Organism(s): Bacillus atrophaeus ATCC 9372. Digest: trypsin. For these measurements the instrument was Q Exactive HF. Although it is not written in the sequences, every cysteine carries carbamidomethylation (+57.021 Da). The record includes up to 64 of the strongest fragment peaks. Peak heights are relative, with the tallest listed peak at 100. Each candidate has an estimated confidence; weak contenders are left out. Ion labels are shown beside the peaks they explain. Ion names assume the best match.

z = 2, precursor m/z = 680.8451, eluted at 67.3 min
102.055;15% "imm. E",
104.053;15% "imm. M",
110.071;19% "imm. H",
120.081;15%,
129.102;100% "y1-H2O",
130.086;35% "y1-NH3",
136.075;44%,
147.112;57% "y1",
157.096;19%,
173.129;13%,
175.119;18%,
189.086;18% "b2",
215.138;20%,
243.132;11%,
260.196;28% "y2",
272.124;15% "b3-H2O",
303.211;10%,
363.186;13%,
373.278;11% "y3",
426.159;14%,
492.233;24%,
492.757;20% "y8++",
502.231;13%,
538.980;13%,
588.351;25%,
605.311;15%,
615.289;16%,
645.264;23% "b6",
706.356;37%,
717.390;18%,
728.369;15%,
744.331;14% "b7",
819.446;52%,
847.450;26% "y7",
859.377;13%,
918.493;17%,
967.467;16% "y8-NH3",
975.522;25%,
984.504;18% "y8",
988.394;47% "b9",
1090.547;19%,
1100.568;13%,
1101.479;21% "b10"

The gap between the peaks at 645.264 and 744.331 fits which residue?
Spacing 99.067 -> valine (V), residue mass 99.068.

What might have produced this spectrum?
TSTSHMVDEILK
Posterior probability: 0.99

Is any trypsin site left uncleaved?
Missed sites: 0.

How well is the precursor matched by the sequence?
Since the calculated m/z is 680.8425, the error works out to +3.8 ppm.

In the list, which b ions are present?
b2, b6, b7, b9 and b10.